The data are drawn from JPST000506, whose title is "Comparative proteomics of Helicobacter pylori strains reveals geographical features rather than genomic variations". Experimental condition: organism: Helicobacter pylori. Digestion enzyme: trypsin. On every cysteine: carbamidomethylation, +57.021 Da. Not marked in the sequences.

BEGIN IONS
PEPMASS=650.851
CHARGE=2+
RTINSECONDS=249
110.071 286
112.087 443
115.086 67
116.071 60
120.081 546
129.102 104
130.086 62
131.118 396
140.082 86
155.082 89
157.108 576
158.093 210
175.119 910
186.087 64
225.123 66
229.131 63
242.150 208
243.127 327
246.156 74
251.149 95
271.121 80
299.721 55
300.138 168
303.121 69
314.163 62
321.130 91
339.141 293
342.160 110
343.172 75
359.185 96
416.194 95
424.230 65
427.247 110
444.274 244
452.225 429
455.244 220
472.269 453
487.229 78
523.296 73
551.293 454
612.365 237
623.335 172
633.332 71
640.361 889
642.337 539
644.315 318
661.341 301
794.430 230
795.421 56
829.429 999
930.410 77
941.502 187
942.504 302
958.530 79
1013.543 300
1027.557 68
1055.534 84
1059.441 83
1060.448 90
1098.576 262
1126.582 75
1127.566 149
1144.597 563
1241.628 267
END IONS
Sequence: RMALPAPGFNAR - near certain, 99%
Modified residues: none | Elemental formula: C57H93N19O14S | Explained intensity: 68% | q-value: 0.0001 | Observed mass: 1299.687 Da | Residues the ladder does not order: P5-A6, P7-G8
Identified fragments: 112.09: Imm-R-NH3; 120.08: Imm-F; 155.08: int PG; 157.11: y1-H2O; 158.09: y1-NH3; 175.12: y1; 186.09: int NA; 229.13: y2-NH3; 246.16: y2; 271.12: b2-NH3; 342.16: b3-NH3; 343.17: y3-NH3; 359.19: b3; 416.19: int PGFN; 444.27: a4; 455.24: b4-NH3; 472.27: b4; 487.23: int PGFNA; 612.37: a6; 623.34: b6-NH3; 640.36: b6; 642.34: parent-NH3^2; 644.32: y6-NH3; 661.34: y6; 794.43: b8; 829.43: y8; 941.50: b9; 942.50: y9; 1013.54: y10; 1055.53: b10; 1126.58: b11; 1127.57: y11-NH3; 1144.60: y11